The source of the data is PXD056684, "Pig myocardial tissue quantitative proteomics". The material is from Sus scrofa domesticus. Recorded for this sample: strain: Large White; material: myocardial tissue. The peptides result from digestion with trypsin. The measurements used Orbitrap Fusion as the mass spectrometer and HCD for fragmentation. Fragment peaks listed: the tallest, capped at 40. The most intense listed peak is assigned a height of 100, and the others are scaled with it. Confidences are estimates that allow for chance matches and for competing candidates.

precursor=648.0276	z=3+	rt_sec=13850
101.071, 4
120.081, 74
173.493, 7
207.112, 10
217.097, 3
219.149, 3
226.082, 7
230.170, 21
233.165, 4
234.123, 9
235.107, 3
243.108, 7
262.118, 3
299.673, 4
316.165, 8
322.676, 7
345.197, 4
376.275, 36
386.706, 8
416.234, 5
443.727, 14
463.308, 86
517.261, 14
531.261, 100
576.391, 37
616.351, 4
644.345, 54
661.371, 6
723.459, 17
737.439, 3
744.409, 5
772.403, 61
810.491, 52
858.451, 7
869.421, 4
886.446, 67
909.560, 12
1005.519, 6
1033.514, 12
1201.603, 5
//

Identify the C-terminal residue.
That is lysine (K).

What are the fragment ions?
376.275 = y1+, 463.308 = y2+, 576.391 = y3+, 723.459 = y4+, 810.491 = y5+, 909.560 = y6+, 345.197 = b1+, 416.234 = b2+, 531.261 = b3+, 644.345 = b4+, 772.403 = b5+, 886.446 = b6+, 1033.514 = b7+, 869.421 = b6-NH3+, 1201.603 = b9-H2O+, 616.351 = a4+, 744.409 = a5+, 858.451 = a6+, 1005.519 = a7+, 207.112 = int(SF-CO), 217.097 = int(SF-H2O), 234.123 = int(NF-CO), 235.107 = int(SF), 243.108 = int(QN), 262.118 = int(NF), 101.071 = Q immonium, 120.081 = F immonium, 230.170 = intact tag

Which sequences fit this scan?
[TMT6plex]-DADIQNFVSFISK[TMT6plex], 0.99

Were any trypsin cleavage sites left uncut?
No missed sites.

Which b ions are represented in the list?
b1, b2, b3, b4, b5, b6 and b7.

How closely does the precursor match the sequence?
The deviation from the calculated m/z of 648.0277 is -0.2 ppm.

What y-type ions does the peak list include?
y1, y2, y3, y4, y5 and y6.